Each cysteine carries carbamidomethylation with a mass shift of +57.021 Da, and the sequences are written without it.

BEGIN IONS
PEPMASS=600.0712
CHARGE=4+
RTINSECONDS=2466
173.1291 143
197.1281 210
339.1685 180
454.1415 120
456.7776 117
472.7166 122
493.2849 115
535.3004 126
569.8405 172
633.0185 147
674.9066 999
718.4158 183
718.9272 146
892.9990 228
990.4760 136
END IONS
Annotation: 569.84 (y10^2) | 674.91 (y12^2) | 718.42 (y13^2) | 893.00 (y16^2) | 339.17 (b3-NH3) | 472.72 (b8-H2O^2)
Best hit: QLNEQPDHSPLVQPGLAELRR
ID confidence: possible
Precursor neutral mass: 2396.256 Da

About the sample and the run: The sample is from Rattus norvegicus. Sample conditions: treatment: vehicle (DMSO); dose: 0 µM (1% DMSO); time: 24 h. Proteolysis: trypsin. Source instrument: Q Exactive.